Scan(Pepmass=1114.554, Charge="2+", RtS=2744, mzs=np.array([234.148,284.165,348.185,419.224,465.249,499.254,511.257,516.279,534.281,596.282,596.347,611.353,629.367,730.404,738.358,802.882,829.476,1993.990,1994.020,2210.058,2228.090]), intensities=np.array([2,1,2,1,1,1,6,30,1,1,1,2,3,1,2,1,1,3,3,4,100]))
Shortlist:
* SFLYIEKDQDC(cam)VTLPANSK [99%]
Modifications: carbamidomethylation on C11; Formula: C98H154N24O33S; Monoisotopic mass: 2227.0831 Da; Bonds covered: 11 of 18; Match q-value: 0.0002; Stretches of unproven order: S1-F2, K7-C11, A16-N17, S18-K19
Annotated peaks: 234.148 (y2); 348.185 (b3); 419.224 (y4); 499.254 (y5-NH3); 511.257 (b4); 516.279 (y5); 611.353 (y6-H2O); 629.367 (y6); 730.404 (y7); 738.358 (y13 2+); 802.882 (y14 2+); 829.476 (y8); 1993.990 (y17); 2228.090 (precursor)

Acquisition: Experimental condition: extract: PBS wash with protease inhibitors. The enzyme used for digestion was trypsin. Instrument used: timsTOF Pro.